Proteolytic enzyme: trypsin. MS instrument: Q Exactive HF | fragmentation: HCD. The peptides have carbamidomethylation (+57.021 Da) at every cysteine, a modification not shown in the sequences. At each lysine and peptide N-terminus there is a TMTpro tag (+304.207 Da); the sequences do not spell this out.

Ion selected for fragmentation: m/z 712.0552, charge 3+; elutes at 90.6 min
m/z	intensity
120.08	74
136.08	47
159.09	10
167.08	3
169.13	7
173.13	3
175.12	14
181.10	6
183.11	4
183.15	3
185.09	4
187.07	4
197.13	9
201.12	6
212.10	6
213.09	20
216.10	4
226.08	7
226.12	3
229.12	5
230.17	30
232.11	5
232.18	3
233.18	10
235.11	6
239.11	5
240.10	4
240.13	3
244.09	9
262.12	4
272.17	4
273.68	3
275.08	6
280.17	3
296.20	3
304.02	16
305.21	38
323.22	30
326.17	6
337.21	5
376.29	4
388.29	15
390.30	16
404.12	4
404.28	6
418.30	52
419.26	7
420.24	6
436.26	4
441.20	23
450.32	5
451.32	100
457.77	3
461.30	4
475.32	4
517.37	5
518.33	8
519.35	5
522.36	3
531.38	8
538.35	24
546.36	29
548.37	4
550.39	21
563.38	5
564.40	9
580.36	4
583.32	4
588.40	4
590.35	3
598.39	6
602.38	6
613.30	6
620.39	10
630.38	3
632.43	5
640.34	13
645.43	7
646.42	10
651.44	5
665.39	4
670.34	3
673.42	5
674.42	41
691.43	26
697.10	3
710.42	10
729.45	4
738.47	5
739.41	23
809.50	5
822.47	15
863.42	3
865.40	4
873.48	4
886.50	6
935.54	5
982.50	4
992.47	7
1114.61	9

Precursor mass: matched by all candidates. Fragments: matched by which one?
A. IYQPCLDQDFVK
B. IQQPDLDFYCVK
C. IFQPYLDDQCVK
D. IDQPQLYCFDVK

The answer is B, IQQPDLDFYCVK. Matched b and y ions per candidate: 3 for A, 9 for B, 4 for C and 4 for D.

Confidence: firm
What each peak is:
ion	m/z
Imm-F	120.08
Imm-Y	136.08
tag ion	305.21
int(PDL)	326.17
a1	390.30
b1	418.30
int(PDLD)	441.20
y1	451.32
b2	546.36
y2	550.39
a3	646.42
b3	674.42
y3	710.42
y4	873.48
b5	886.50
b7	1114.61